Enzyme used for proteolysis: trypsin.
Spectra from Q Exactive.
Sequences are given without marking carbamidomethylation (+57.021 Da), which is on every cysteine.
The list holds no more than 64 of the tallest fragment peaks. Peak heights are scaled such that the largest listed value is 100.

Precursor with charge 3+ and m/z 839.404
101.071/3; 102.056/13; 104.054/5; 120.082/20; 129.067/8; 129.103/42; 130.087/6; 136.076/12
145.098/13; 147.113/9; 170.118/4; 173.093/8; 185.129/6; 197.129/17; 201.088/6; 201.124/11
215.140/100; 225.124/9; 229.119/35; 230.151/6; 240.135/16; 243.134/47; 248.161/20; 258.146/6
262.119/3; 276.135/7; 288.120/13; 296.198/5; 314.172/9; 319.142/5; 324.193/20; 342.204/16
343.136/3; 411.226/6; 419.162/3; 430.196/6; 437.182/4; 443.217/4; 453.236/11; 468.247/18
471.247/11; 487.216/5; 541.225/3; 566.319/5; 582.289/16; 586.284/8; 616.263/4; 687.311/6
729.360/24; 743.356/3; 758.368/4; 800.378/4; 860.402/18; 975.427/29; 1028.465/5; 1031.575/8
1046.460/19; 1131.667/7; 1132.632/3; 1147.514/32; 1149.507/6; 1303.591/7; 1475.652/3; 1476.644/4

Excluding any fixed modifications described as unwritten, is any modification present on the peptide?
No reportable modification.

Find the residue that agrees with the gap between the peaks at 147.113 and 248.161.
Taking the difference yields 101.048, in agreement with threonine (T), residue mass 101.048.

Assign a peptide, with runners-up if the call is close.
EIVELAEKEGDGVTADMFNGYTK
Match confidence: 99%

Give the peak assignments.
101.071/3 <unassigned>; 102.056/13 <a1>; 104.054/5 <Imm-M>; 120.082/20 <Imm-F>; 129.067/8 <unassigned>; 129.103/42 <y1-H2O>; 130.087/6 <y1-NH3>; 136.076/12 <Imm-Y>
145.098/13 <int. TA-CO>; 147.113/9 <y1>; 170.118/4 <unassigned>; 173.093/8 <int. TA>; 185.129/6 <int. LA>; 197.129/17 <unassigned>; 201.088/6 <int. AE>; 201.124/11 <int. VT>
215.140/100 <a2>; 225.124/9 <b2-H2O>; 229.119/35 <int. VE>; 230.151/6 <y2-H2O>; 240.135/16 <int. EK-H2O>; 243.134/47 <b2>; 248.161/20 <y2>; 258.146/6 <int. EK>
262.119/3 <int. FN>; 276.135/7 <unassigned>; 288.120/13 <int. TAD>; 296.198/5 <unassigned>; 314.172/9 <int. ELA>; 319.142/5 <int. FNG>; 324.193/20 <b3-H2O>; 342.204/16 <b3>
343.136/3 <unassigned>; 411.226/6 <y3>; 419.162/3 <int. TADM>; 430.196/6 <int. KEGD>; 437.182/4 <unassigned>; 443.217/4 <int. ELAE>; 453.236/11 <b4-H2O>; 468.247/18 <y4>
471.247/11 <b4>; 487.216/5 <unassigned>; 541.225/3 <unassigned>; 566.319/5 <b5-H2O>; 582.289/16 <y5>; 586.284/8 <unassigned>; 616.263/4 <unassigned>; 687.311/6 <unassigned>
729.360/24 <y6>; 743.356/3 <unassigned>; 758.368/4 <unassigned>; 800.378/4 <unassigned>; 860.402/18 <y7>; 975.427/29 <y8>; 1028.465/5 <unassigned>; 1031.575/8 <unassigned>
1046.460/19 <y9>; 1131.667/7 <unassigned>; 1132.632/3 <unassigned>; 1147.514/32 <y10>; 1149.507/6 <unassigned>; 1303.591/7 <y12>; 1475.652/3 <y14>; 1476.644/4 <y14 13C>